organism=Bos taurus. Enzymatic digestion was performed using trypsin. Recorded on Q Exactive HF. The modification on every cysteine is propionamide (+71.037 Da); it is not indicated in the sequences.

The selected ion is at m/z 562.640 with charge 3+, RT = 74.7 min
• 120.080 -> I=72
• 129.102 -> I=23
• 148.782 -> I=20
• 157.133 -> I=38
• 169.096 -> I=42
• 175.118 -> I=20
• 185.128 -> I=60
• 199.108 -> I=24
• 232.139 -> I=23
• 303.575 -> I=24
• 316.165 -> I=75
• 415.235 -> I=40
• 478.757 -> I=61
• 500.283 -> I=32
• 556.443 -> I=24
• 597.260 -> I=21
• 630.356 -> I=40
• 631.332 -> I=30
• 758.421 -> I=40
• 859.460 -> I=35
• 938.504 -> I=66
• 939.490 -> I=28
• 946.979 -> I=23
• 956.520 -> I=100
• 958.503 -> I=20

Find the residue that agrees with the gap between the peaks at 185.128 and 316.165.
The peaks are 131.037 apart, matching methionine (M) with residue mass 131.040.

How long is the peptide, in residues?
Peptide length = 15 residues.

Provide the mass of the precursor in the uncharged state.
Evaluating 3 × (m/z − 1.00728) gives 1684.898 Da.

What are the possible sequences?
IAMPAFVPTQQDVLR (prob. 99%)

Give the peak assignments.
175.118 y1, 630.356 y5, 758.421 y6, 859.460 y7, 956.520 y8, 478.757 y8 2+, 185.128 b2, 316.165 b3, 631.332 b6, 938.504 y8-H2O, 939.490 y8-NH3, 157.133 a2, 169.096 internal-PA, 199.108 internal-PT, 415.235 internal-PAFV, 120.080 imm(F)

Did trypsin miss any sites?
The peptide contains none.

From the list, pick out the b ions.
b2, b3 and b6.

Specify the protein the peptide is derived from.
Guanine nucleotide-binding protein subunit alpha-14 (GNA14, P38408), residues 163 to 177.

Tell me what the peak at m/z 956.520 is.
The peak at m/z 956.520 is assigned to y8, which represents the last 8 residues (PTQQDVLR), charge 1+.